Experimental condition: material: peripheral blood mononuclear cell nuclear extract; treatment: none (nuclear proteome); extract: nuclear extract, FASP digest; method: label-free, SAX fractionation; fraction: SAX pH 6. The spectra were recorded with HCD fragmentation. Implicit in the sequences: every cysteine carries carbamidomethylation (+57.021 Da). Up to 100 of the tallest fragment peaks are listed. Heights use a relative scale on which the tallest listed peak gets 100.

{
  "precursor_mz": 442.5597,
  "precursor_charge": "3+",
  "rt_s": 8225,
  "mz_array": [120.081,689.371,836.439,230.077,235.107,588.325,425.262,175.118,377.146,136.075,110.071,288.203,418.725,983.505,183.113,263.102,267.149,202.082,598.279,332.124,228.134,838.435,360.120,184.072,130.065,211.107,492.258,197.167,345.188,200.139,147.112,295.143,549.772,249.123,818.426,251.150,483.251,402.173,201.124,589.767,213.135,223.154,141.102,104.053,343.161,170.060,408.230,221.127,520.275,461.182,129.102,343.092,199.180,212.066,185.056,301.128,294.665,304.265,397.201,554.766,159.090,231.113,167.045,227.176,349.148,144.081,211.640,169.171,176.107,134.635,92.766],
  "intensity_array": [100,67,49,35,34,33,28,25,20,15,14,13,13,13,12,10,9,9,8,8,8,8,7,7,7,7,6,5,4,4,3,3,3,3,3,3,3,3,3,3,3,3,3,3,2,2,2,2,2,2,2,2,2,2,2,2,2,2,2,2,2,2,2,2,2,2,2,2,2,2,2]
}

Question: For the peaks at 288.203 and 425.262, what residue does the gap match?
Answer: For a gap of 137.059, the match is histidine (H), with residue mass 137.059.

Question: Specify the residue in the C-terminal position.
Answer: Arginine, symbol R.

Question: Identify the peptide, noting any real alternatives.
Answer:
1. INDFFTYHIR | 99%

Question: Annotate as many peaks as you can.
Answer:
120.081  Imm-F
689.371  y5
836.439  y6
230.077  internal-ND
235.107  internal-DF-CO
588.325  y4
425.262  y3
175.118  y1
377.146  internal-NDF
136.075  Imm-Y
110.071  Imm-H
288.203  y2
418.725  y6^2
983.505  y7
263.102  internal-DF
267.149  internal-FF-CO
202.082  internal-ND-CO
598.279  y9-NH3^2
228.134  b2
211.107  b2-NH3
492.258  y7^2
345.188  y5^2
200.139  a2
295.143  internal-FF
549.772  y8^2
249.123  internal-FT
818.426  y6-H2O
251.150  internal-HI
483.251  y7-H2O^2
213.135  y3^2
223.154  internal-HI-CO
343.161  b3
408.230  y3-NH3
221.127  internal-FT-CO
301.128  internal-YH
294.665  y4^2
231.113  internal-FT-H2O

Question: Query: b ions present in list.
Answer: b2 and b3.